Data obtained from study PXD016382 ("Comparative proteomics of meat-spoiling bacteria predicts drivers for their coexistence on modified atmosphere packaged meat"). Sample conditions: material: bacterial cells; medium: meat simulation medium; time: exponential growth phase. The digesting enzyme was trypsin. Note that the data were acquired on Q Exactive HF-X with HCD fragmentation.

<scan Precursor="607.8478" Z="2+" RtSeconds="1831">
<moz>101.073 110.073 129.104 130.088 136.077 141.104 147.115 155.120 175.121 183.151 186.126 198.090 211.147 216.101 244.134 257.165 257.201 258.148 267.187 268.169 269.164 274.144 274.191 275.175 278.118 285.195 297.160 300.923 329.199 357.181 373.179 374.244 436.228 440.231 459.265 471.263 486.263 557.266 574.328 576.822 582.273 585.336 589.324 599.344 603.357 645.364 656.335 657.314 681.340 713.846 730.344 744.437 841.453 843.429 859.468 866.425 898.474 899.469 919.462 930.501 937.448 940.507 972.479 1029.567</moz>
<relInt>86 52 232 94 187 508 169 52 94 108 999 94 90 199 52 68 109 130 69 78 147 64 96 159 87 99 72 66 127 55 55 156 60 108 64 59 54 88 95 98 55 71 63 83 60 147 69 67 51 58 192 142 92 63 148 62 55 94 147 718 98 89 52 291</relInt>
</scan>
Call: (cam)-KVADVAAEVQK
Confidence in the match: likely
Could also be: K(cam)VADVAAEVQK [unlikely]
These differ only in where the modification sits.
Peaks accounted for (best match):
y1 +K	147.12
y2 +Q	275.18
y3 +V	374.24
y5 +AE	574.33
y6 +A	645.36
y7 +V	744.44
y8 +D	859.47
y9 +A	930.50
y10 +V	1029.57
b1 +(cam)-K	186.13
b2 +V	285.20
b4 +AD	471.26
b8	841.45
y1-H2O	129.10
y1-NH3	130.09
y2-H2O	257.17
y2-NH3	258.15
y4-NH3	486.26
b2-H2O	267.19
b2-NH3	268.17
a2	257.20
internal EVQ	357.18
imm Q	101.07